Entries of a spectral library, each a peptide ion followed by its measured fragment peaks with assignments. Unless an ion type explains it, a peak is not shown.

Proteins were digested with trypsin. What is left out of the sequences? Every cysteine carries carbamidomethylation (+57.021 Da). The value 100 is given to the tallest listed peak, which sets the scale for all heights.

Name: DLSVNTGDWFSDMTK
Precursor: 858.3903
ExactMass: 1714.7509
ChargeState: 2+
Mz: [84.080, 86.095, 130.085, 147.112, 201.120, 229.114, 248.157, 274.102, 298.138, 316.148, 348.119, 379.200, 388.146, 581.255, 728.331, 914.401, 1187.503]
relInt: [8, 19, 7, 8, 100, 42, 16, 13, 59, 15, 7, 13, 8, 25, 14, 11, 7]
label: ["imm(K-17)", "imm(L/I)", "y1-17", "y1", "a2", "b2", "y2", "int TGD", "b3-18", "b3", "int DMT", "y3", "int NTGD", "y5", "y6", "y7", "y10"]
Chance of being right: 99%